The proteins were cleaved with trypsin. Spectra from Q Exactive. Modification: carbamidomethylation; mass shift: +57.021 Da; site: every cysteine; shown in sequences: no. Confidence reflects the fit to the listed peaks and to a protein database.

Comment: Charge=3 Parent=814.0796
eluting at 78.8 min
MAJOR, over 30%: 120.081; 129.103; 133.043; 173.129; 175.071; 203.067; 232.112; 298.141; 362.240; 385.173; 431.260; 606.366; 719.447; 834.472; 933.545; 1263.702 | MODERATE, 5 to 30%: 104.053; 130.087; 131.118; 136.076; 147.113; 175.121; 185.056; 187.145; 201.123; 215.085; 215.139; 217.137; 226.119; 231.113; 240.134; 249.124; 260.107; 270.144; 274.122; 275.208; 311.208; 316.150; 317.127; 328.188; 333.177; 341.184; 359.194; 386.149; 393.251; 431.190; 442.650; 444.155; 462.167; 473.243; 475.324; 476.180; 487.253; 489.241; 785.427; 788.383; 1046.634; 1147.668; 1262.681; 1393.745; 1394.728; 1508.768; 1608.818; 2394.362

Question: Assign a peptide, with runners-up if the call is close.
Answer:
1. DSLCVGSITNMDTIVDLMISKK | near certain, 99%

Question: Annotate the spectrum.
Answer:
147.113	y1
275.208	y2
362.240	y3
475.324	y4
606.366	y5
719.447	y6
834.472	y7
933.545	y8
1046.634	y9
1147.668	y10
1393.745	y12
1608.818	y14
203.067	b2
316.150	b3
476.180	b4
129.103	y1-H2O
130.087	y1-NH3
185.056	b2-H2O
298.141	b3-H2O
175.071	a2
317.127	internal CVG
328.188	internal IVD
359.194	internal GSIT
462.167	internal TNMD
473.243	internal DLMI
104.053	imm M
133.043	imm C(cam)